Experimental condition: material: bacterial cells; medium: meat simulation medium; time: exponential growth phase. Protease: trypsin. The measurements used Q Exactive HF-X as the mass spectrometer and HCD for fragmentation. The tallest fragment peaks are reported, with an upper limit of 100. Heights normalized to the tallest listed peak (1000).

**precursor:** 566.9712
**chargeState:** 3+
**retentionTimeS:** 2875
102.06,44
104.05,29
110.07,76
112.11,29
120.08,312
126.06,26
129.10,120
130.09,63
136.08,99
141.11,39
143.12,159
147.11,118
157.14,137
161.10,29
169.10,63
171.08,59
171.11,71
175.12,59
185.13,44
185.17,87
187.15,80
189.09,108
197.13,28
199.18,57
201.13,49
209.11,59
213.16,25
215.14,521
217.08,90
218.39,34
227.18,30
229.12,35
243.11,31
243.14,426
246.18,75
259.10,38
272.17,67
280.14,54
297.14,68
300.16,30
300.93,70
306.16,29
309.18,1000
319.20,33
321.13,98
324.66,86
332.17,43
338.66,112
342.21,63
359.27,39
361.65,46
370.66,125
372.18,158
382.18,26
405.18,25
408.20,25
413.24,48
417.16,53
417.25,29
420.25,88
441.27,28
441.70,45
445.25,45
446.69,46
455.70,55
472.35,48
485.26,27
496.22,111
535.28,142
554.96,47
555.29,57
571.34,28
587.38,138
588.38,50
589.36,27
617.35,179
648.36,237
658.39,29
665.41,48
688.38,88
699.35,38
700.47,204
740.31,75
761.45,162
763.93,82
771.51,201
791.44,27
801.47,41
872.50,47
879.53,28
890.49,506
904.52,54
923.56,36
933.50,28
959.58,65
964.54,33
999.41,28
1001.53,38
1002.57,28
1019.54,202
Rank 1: SEAHAPM(ox)STAIDLLVK, high, 99%
Modifications: oxidation on M7; Error: +15.3 ppm; Matched intensity: 21%; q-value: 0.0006; Source protein: Valine--tRNA ligase (valS, A0ABP2B5J3); Location: 754-769; Order taken from the database: S1-E2, A3-A5, S8-T9
Peak annotations: 102.06 Imm-E; 104.05 Imm-M; 110.07 Imm-H; 129.10 y1-H2O; 130.09 y1-NH3; 147.11 y1; 189.09 a2; 217.08 b2; 246.18 y2; 297.14 b6²⁺; 359.27 y3; 361.65 b7-H2O²⁺; 370.66 b7²⁺; 455.70 b9-H2O²⁺; 472.35 y4; 496.22 b5; 587.38 y5; 700.47 y6; 740.31 b7; 771.51 y7; 959.58 y9
Likely interfering peptide: IEELLDTTAK/2 at m/z 566.82, with 243.14 b2; 319.20 y3; 372.18 b3; 420.25 y4; 535.28 y5; 648.36 y6; 761.45 y7; 890.49 y8; 1019.54 y9